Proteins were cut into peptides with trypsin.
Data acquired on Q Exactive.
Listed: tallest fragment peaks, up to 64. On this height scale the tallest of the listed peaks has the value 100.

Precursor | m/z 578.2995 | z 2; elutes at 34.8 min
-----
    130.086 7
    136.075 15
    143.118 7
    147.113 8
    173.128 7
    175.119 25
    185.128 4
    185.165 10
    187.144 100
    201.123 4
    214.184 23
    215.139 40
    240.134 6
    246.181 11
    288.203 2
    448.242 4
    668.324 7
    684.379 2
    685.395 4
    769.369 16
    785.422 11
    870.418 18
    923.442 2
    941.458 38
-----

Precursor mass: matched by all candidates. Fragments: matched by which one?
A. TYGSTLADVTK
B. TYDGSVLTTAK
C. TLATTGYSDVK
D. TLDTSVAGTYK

TLATTGYSDVK, candidate C.

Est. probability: 99%
Peak assignments: 147.11 = y1; 246.18 = y2; 448.24 = y4; 668.32 = y6; 769.37 = y7; 870.42 = y8; 941.46 = y9; 215.14 = b2; 130.09 = y1-NH3; 923.44 = y9-H2O; 187.14 = a2; 185.13 = int LA; 136.08 = imm(Y)